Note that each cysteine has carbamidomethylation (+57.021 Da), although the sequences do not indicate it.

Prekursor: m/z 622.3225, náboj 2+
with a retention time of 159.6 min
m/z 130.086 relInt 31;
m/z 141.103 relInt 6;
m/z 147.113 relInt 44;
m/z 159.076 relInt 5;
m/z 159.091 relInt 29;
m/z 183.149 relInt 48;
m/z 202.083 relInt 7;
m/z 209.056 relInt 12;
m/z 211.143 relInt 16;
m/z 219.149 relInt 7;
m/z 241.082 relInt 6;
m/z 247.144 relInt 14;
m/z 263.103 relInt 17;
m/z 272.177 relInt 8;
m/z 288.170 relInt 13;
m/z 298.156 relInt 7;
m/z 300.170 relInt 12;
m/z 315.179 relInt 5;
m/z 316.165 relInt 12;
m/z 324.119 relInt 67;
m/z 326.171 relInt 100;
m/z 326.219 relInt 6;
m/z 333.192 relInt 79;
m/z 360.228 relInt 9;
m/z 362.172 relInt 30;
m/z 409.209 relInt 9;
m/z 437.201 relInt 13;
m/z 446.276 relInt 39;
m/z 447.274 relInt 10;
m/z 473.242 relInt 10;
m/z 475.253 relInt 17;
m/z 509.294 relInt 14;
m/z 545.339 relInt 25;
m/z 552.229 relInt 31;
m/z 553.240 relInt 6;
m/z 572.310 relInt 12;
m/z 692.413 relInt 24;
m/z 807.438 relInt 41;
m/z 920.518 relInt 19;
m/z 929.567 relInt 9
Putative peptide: (-17.03)-QDPLDFVLWK
Confidence in the match: near certain, 99%
Modified residues: cyclisation to pyroglutamate on the N-terminus
Calculated monoisotopic mass: 1242.6285 Da
Error: +1.6 ppm
Explained intensity: 92%
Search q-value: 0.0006
Organism: Cupriavidus metallidurans
Order taken from the database: Q1-D2
Explained peaks:
130.09: y1-NH3
147.11: y1
159.09: imm. W
183.15: internal PL-CO
209.06: b2-H2O
211.14: internal PL
219.15: internal FV-CO
247.14: internal FV
263.10: internal DF
272.18: internal LW-CO
300.17: internal LW
315.18: y2-H2O
316.17: y2-NH3
324.12: b3
326.17: internal DPL
333.19: y2
360.23: internal FVL
362.17: internal DFV
409.21: a4
437.20: b4
446.28: y3
473.24: internal PLDF
475.25: internal LDFV
509.29: y8²⁺
545.34: y4
552.23: b5
572.31: internal PLDFV
692.41: y5
807.44: y6
920.52: y7

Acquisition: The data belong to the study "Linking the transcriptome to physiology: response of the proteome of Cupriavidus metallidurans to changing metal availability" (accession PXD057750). The origin of the sample is Cupriavidus metallidurans CH34. Sample details: medium: Tris-buffered mineral salt medium with sodium gluconate. The proteins had been digested by trypsin. Mass spectrometer Orbitrap Exploris 480, fragmentation HCD.